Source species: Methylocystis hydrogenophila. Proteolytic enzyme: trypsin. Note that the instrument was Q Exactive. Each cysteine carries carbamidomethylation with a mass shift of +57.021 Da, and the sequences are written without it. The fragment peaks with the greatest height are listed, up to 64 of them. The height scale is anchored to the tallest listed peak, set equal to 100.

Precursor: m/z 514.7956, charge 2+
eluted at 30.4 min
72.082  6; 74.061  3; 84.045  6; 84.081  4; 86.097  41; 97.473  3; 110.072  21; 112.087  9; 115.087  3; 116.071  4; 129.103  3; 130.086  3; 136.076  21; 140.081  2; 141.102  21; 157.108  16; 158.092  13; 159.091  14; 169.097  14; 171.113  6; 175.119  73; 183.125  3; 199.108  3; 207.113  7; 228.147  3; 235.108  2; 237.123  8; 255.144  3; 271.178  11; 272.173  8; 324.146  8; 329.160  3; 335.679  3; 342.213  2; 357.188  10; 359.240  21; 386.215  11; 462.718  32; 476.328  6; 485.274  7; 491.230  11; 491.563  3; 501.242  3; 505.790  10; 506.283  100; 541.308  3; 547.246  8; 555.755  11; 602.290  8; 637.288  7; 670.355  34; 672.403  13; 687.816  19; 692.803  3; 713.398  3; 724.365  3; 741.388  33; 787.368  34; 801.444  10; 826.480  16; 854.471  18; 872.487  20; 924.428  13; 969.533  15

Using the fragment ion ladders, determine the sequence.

From precursor m/z 514.7956 and charge 2+, the neutral mass comes to 1027.577 Da.

Take water plus a proton (19.018) as the start and read the y series from the C-terminus:
y1 175.119: +156.101 = R
y3 359.240: +184.121 = a mass that would fit A + L/I
y ion 672.403: +313.163 = residues left unassigned
y ion 801.444: +129.041 = E
y ion 872.487: +71.043 = A
Last y ion to MH+: 156.10 = R

b ladder (N-terminus first), start = proton (1.007):
b2 228.147: +227.140 = a mass that would fit A + R, or L/I + N, or Q + V
b3 357.188: +129.041 = E
b5 541.308: +184.120 = a mass that would fit A + L/I
b6 670.355: +129.047 = E
b7 741.388: +71.033 = A
b8 854.471: +113.083 = L/I
Gap between the last b ion and the whole peptide (MH+, less water): 156.10 = R

Together the steps give RAE[184.120]EALR, with each open stretch written as its mass. L = Leu or Ile.

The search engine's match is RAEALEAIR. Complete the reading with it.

- AL: calculated 184.121, observed 184.120
The whole peptide comes to 1027.577 Da, against 1027.577 measured.

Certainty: 99%
Fragment assignments: y1 (175.119) | y3 (359.240) | y6 (672.403) | y7 (801.444) | y8 (872.487) | b2 (228.147) | b3 (357.188) | b5 (541.308) | b6 (670.355) | b6++ (335.679) | b7 (741.388) | b8 (854.471) | y1-H2O (157.108) | y1-NH3 (158.092) | y2-NH3 (271.178) | y3-NH3 (342.213) | b7-NH3 (724.365) | a7 (713.398) | a8 (826.480) | prec-H2O++ (505.790) | prec-NH3++ (506.283) | immonium E-H2O (84.045) | immonium L/I (86.097) | immonium R-NH3 (112.087)
Further peaks fit a co-eluting peptide: APTYWHGQTDNPR, 3+, precursor 514.91. Ions: b2 (169.097) | y2 (272.173) | y3 (386.215) | y4 (501.242) | y5 (602.290) | y7 (787.368) | y8 (924.428)